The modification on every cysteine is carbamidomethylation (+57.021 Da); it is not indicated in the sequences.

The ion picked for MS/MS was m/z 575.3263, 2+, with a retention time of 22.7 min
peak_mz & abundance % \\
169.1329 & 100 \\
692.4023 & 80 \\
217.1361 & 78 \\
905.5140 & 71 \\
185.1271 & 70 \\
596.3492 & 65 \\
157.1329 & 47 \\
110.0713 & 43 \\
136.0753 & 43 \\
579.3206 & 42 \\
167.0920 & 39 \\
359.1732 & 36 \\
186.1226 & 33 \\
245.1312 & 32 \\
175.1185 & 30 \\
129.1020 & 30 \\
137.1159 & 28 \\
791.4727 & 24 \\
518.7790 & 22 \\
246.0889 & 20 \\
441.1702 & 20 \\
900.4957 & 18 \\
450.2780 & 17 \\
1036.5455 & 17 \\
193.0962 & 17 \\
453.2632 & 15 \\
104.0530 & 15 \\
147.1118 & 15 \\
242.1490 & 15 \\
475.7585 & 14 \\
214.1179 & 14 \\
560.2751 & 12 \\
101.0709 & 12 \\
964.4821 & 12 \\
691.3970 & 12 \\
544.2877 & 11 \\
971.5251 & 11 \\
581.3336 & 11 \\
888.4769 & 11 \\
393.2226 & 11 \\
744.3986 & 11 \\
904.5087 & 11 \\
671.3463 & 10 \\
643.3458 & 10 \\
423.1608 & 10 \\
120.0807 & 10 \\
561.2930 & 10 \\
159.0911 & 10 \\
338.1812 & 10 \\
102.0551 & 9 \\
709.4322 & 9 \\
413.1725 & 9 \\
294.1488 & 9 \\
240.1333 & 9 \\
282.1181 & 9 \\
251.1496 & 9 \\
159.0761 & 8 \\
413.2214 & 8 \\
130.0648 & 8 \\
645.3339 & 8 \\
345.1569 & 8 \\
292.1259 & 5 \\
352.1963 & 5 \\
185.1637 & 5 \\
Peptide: LMNVIEK(+8)ER(+10)
Certainty: very high
Other possibilities: -
Modified residues: a heavy SILAC label on K7 and a heavy SILAC label on R9; Formula: C36[13C]12H86N8[15N]6O15S; Theoretical neutral mass: 1148.6342 Da; Precursor error: +3.3 ppm; Explained intensity: 38%; Cleavages seen: 7 of 8; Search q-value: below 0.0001; Taxon: Homo sapiens; Observed mass: 1148.638 Da
Peaks accounted for:
mz,ion
102.0551,imm E
104.0530,imm M
185.1271,y1
217.1361,a2
245.1312,b2
345.1569,int(MNV)
359.1732,b3
450.2780,y3
453.2632,y7++
518.7790,y8++
579.3206,y4
692.4023,y5
791.4727,y6
905.5140,y7
1036.5455,y8

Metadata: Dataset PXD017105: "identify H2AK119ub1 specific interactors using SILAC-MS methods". Sample species: Homo sapiens. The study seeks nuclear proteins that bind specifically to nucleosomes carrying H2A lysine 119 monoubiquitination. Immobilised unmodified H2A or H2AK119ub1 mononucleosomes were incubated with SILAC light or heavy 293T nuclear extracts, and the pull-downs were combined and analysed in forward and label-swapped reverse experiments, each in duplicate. Conditions of this sample: strain: HEK293T; material: nuclear extract pull-down; extract: mononucleosome pull-down, in-gel digest; bait: H2AK119ub1 mononucleosome and unmodified H2A mononucleosome mixed. The proteins underwent trypsin digestion. Fragmentation was carried out by HCD, with Q Exactive as the instrument.